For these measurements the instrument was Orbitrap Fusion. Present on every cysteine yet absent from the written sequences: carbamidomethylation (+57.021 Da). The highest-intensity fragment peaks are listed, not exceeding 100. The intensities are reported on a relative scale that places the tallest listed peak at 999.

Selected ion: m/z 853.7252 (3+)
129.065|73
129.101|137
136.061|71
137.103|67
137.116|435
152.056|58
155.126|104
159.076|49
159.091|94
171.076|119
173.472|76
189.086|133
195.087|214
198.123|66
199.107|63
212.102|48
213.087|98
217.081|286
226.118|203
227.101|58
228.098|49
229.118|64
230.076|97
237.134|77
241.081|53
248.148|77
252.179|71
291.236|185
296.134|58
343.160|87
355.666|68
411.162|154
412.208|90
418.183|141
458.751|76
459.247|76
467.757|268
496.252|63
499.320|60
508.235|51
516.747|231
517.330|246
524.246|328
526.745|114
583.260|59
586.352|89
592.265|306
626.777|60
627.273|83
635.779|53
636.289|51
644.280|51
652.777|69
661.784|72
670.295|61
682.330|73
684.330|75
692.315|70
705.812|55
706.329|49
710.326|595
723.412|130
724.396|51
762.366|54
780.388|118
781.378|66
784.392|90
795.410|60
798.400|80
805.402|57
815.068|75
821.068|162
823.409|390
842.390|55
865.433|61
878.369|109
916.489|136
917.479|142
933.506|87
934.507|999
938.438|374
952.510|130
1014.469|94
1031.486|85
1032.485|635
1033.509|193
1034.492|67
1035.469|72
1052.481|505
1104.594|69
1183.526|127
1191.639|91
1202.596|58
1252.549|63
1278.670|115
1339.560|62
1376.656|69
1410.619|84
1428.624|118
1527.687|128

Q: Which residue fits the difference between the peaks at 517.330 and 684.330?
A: For a gap of 167.000, the match is serine (S) with phosphorylation, with residue mass 166.998.

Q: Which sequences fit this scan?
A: HGTDLWIDNMSSAVPNHS(ph)PEK(+8)K(+8)
Conf.: firm, 99%

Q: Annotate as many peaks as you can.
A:
* 137.116 = y1-H2O
* 155.126 = y1
* 159.076 = GT internal
* 159.091 = imm W
* 189.086 = TD-CO internal
* 195.087 = b2
* 199.107 = PE-CO internal
* 212.102 = PN internal
* 217.081 = TD internal
* 227.101 = PE internal
* 229.118 = DL internal
* 230.076 = DN internal
* 291.236 = y2
* 296.134 = b3
* 343.160 = IDN internal
* 355.666 = b6²⁺
* 411.162 = b4
* 412.208 = b7²⁺
* 467.757 = y8-H3PO4²⁺
* 496.252 = a5
* 499.320 = y4-H2O
* 508.235 = y8-NH3²⁺
* 516.747 = y8²⁺
* 517.330 = y4
* 524.246 = b5
* 526.745 = b9²⁺
* 583.260 = b10-H2O²⁺
* 586.352 = y5-H3PO4
* 592.265 = b10²⁺
* 626.777 = b11-H2O²⁺
* 627.273 = b11-NH3²⁺
* 635.779 = b11²⁺
* 636.289 = b11²⁺ M+1
* 670.295 = b12-H2O²⁺
* 682.330 = a6
* 684.330 = y5
* 692.315 = b6-H2O
* 705.812 = b13-H2O²⁺
* 710.326 = b6
* 723.412 = y6-H3PO4
* 795.410 = a7
* 805.402 = b7-H2O
* 821.068 = precursor-H3PO4³⁺
* 823.409 = b7
* 934.507 = y8-H3PO4
* 938.438 = b8
* 1014.469 = y8-H2O
* 1032.485 = y8
* 1052.481 = b9
* 1183.526 = b10
* 1191.639 = y11-H3PO4
* 1202.596 = y10
* 1252.549 = b11-H2O
* 1278.670 = y12-H3PO4
* 1339.560 = b12-H2O
* 1376.656 = y12
* 1410.619 = b13-H2O
* 1428.624 = b13
* 1527.687 = b14

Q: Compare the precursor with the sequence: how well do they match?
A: The deviation from the calculated m/z of 853.7271 is -2.3 ppm.